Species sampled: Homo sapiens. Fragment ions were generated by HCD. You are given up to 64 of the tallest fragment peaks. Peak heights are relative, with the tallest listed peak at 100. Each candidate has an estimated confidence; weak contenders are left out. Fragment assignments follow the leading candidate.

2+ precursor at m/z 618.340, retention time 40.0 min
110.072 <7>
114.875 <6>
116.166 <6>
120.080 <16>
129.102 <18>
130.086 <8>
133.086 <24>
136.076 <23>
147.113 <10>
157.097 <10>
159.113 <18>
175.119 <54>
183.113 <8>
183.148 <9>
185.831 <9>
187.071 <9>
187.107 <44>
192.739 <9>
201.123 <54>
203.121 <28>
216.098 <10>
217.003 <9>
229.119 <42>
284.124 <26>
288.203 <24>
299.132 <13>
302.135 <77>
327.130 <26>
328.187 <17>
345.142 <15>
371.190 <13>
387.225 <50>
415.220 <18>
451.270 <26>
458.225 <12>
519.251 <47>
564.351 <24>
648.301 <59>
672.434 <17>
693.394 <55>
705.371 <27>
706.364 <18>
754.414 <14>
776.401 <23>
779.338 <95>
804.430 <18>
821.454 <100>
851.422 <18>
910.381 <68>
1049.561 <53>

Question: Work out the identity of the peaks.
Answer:
Imm-Y: 136.076
a2: 159.113
y1: 175.119
b2: 187.107
DI-CO internal: 201.123
DI internal: 229.119
b3-H2O: 284.124
y2: 288.203
b3: 302.135
IQE internal: 371.190
a4: 387.225
b4: 415.220
y3: 451.270
y4: 564.351
y5: 693.394
y6-NH3: 804.430
y6: 821.454
y8: 1049.561

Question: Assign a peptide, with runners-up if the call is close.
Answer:
* VSDIQELYIR (0.90)